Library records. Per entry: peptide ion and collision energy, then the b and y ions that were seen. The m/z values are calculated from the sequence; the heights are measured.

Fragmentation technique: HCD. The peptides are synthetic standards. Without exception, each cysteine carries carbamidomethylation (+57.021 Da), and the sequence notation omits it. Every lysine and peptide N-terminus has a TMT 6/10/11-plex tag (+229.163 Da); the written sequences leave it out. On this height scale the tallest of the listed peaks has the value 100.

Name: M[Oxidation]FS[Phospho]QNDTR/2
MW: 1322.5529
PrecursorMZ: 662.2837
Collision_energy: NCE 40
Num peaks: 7
175.119 13 y1
276.167 100 y2
377.206 4 b1
391.194 1 y3
505.237 1 y4
524.274 2 b2
633.295 4 y5

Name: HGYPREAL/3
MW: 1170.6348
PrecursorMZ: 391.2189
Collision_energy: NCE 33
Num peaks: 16
132.102 11 y1
184.118 55 b1^2+
203.139 2 y2
212.629 17 b2^2+
293.171 8 y5^2+
294.161 3 b3^2+
367.229 20 b1
420.738 8 b5^2+
424.251 68 b2
485.259 16 b6^2+
488.283 7 y4
520.777 9 b7^2+
585.336 100 y5
587.314 12 b3
748.399 3 y6
805.420 4 y7

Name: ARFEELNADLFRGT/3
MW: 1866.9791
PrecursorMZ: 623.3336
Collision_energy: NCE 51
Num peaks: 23
120.066 23 y1
177.087 8 y2
229.158 85 b2^2+
301.207 75 b1
302.692 8 b3^2+
333.188 31 y3
367.213 77 b4^2+
431.735 100 b5^2+
457.308 12 b2
480.257 21 y4
488.277 35 b6^2+
545.298 75 b7^2+
580.817 15 b8^2+
593.341 83 y5
638.330 58 b9^2+
708.367 23 y6
733.419 19 b4
779.405 15 y7
862.462 27 b5
893.448 10 y8
975.546 12 b6
1006.532 6 y9
1275.653 8 b9

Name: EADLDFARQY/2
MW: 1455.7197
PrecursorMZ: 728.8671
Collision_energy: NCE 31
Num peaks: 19
182.081 2 y1
310.140 4 y2
359.213 14 b1
430.250 5 b2
466.241 2 y3
537.278 3 y4
545.277 50 b3
574.301 30 b8^2+
638.330 14 b9^2+
658.361 7 b4
684.346 73 y5
773.388 100 b5
799.373 5 y6
912.457 37 y7
920.456 18 b6
991.493 12 b7
1027.484 4 y8
1098.521 14 y9
1147.594 1 b8

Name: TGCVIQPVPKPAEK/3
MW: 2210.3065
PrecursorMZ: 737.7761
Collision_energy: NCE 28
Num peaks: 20
331.218 5 b1
376.276 11 y1
505.318 3 y2
548.270 6 b3
564.363 100 y6^2+
647.338 27 b4
662.424 35 y8^2+
673.408 39 y4
726.453 10 y9^2+
760.422 27 b5
769.960 51 b10^2+
782.995 8 y10^2+
832.529 3 y11^2+
888.481 40 b6
918.526 5 b13^2+
941.055 4 y13^2+
1030.666 3 y5
1084.602 25 b8
1127.719 43 y6
1323.840 7 y8